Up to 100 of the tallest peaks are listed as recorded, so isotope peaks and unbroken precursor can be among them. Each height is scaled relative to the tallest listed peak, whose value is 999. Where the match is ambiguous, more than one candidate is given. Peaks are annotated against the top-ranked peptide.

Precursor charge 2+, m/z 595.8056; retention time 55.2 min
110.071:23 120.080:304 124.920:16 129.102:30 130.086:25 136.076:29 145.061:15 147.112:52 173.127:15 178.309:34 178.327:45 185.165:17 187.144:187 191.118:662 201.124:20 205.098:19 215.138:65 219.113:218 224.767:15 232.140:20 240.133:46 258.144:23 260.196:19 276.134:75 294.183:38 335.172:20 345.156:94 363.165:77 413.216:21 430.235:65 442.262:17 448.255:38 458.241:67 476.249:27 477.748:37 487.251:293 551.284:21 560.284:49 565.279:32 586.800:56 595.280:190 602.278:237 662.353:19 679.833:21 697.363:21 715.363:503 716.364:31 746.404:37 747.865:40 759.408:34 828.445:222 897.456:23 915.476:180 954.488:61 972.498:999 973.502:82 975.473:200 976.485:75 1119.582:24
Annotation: 147.112: y1; 430.235: y4; 487.251: y5; 602.278: y6; 715.363: y7; 828.445: y8; 915.476: y9; 458.241: y9 2+; 972.498: y10; 560.284: y11 2+; 219.113: b2; 276.134: b3; 363.165: b4; 476.249: b5; 129.102: y1-H2O; 130.086: y1-NH3; 258.144: y2-H2O; 954.488: y10-H2O; 477.748: y10-H2O 2+; 551.284: y11-H2O 2+; 345.156: b4-H2O; 897.456: b10-H2O; 191.118: a2; 335.172: a4; 448.255: a5; 586.800: precursor-H2O 2+; 145.061: int GS; 173.127: int SI-CO; 201.124: int SI; 205.098: int FG; 120.080: imm(F); 716.364: y7 M+1; 973.502: y10 M+1
Sequence: AFGSILDGPGEK (very strong, 99%)
Modifications: none
Chemical formula: C53H83N13O18
Intensity explained: 78%
Observed mass: 1189.597 Da
Peptide ends: one end was not made by the enzyme
Stretches of unproven order: P9-E11

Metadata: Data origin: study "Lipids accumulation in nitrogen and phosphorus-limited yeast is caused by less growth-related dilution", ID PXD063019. Species listed for the study: Yarrowia lipolytica and Rhodotorula toruloides. Experimental condition: strain: IFO0880; material: cells; method: label-free data-dependent acquisition, Orbitrap Fusion Lumos. The protease here was trypsin. Method used for fragmentation: HCD.